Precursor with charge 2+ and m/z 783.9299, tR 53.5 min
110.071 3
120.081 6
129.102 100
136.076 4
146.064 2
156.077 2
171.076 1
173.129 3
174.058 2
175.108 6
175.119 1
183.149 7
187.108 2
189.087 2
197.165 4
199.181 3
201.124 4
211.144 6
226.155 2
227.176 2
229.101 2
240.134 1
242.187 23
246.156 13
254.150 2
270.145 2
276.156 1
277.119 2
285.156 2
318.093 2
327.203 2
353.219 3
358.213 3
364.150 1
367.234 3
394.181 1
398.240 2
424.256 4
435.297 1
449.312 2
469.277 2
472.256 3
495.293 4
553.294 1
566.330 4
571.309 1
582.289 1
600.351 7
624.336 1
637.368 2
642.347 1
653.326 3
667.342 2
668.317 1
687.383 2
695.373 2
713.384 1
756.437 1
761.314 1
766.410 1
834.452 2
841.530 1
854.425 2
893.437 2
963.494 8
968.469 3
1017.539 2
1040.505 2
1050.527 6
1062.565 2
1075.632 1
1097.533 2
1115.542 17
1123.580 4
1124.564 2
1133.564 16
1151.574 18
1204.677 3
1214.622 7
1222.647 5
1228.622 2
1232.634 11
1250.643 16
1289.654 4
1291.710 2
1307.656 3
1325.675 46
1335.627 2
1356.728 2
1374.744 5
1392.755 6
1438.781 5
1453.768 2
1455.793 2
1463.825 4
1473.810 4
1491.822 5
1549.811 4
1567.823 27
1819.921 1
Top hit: LKPLFNKSFESTVG
Confidence in the match: near certain, 99%
Alternative assignments: none found
Mods: none
Formula: C73H115N17O21
Matched intensity: 30%
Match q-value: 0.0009
Species: Homo sapiens
Fragment matches: 120.081 (Imm-F); 175.108 (y2); 242.187 (b2); 276.156 (y3); 358.213 (PLF internal); 364.150 (SFE internal); 435.297 (b4-NH3); 472.256 (PLFN internal); 600.351 (PLFNK internal); 687.383 (PLFNKS internal); 841.530 (b7); 854.425 (y8); 968.469 (y9); 1075.632 (b9); 1097.533 (y10-H2O); 1115.542 (y10); 1204.677 (b10); 1228.622 (y11); 1291.710 (b11); 1307.656 (y12-H2O); 1325.675 (y12); 1374.744 (b12-H2O); 1392.755 (b12); 1453.768 (y13); 1463.825 (a13); 1473.810 (b13-H2O); 1491.822 (b13)

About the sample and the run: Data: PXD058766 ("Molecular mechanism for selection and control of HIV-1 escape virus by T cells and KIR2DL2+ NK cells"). The study covers Homo sapiens and Human immunodeficiency virus 1. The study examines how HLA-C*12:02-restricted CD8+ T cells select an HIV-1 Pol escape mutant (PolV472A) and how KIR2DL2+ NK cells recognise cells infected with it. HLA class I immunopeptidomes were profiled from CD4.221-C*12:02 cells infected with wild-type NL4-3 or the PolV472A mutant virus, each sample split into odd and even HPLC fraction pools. Sample conditions: strain: CD4.221-C*12:02; material: B lymphoblastoid cells; treatment: HIV-1 NL4-3 PolV472A infection; genotype: virus Pol V472A mutant; time: 3 days post infection; extract: HLA class I peptides (W6/32 immunoprecipitation); fraction: even fraction pool. The analysis was done without digesting the sample with a protease. Spectrometer: Q Exactive HF.